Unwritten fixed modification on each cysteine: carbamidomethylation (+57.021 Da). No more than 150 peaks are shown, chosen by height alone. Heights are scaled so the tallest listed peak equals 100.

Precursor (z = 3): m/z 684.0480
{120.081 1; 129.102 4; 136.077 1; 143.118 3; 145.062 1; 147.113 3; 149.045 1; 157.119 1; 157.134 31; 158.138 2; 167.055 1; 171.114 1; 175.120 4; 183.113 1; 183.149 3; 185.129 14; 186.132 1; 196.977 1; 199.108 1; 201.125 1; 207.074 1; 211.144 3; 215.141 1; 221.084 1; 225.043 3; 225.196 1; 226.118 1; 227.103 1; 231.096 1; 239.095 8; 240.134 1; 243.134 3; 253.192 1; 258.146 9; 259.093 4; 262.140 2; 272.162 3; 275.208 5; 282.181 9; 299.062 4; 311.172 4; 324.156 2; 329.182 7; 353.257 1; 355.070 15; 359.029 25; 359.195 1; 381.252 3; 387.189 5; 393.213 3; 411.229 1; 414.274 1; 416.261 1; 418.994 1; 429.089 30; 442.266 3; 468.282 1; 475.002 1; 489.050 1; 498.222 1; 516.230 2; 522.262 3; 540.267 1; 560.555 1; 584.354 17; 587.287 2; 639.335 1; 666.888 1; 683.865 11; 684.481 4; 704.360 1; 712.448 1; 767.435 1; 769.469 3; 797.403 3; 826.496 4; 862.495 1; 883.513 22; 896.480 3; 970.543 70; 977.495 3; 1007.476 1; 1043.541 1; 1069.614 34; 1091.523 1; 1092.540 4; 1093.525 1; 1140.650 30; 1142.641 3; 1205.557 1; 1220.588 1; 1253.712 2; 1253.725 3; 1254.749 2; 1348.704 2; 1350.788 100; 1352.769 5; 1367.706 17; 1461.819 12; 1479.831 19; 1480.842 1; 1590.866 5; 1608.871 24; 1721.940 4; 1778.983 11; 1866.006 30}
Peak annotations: y15 = 1350.788, y11 = 970.543, y12 = 1069.614, a2 = 157.134, y20 = 1866.006, y13 = 1140.650, y17 = 1608.871, y10 = 883.513, y16 = 1479.831, y6 = 584.354, b2 = 185.129, y16-H2O = 1461.819, y19 = 1778.983, internal-PLA = 282.181, internal-ISG = 258.146, b4 = 329.182, y17-H2O = 1590.866, internal-SGLE = 387.189, y9 = 826.496, y1 = 175.120, internal-EE = 259.093, y18 = 1721.940, b4-H2O = 311.172, internal-PL-CO = 183.149, y14 = 1253.725, internal-PLAV = 381.252, y8 = 769.469, b3 = 272.162, internal-PL = 211.144, b5 = 442.266, internal-LE = 243.134, internal-GL-CO = 143.118, b8 = 797.403, a2 isotope = 158.138, internal-PLAVS = 468.282, internal-GL = 171.114, a5 = 414.274, internal-IS = 201.125, y7 = 712.448, internal-PAA = 240.134, internal-EP-CO = 199.108, y16 isotope = 1480.842, b2 isotope = 186.132, y15-H2O^2 = 666.888, y4 = 416.261, internal-IS-H2O = 183.113, internal-EE-CO = 231.096, internal-LE-CO = 215.141, internal-EP = 227.103, internal-SG = 145.062
Putative IDs:
1. AISGLEEPLAVSGGGKPAAAVR | 99%
Elemental formula: C89H152N26O29
Calculated mass: 2049.1219 Da
Protein match: Partitioning defective 3 homolog isoform X1 (LOC113506351, A0A7E5WXI0)
Location: 300-321
Protein's organism: Trichoplusia ni
Measured neutral mass: 2049.122 Da
Residues whose order the peaks leave open: A1-I2, P17-A18, A19-V21

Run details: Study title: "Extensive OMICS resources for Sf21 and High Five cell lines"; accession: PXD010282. Species in the dataset: Spodoptera frugiperda and Trichoplusia ni. Experimental condition: strain: High Five; material: cells; extract: tryptic peptides, high pH reversed-phase prefractionated; method: MaxQuant Andromeda peak list, HCD FTMS. Digested with trypsin. Fragment m/z values are singly charged equivalents where a charge could be assigned, and as recorded otherwise.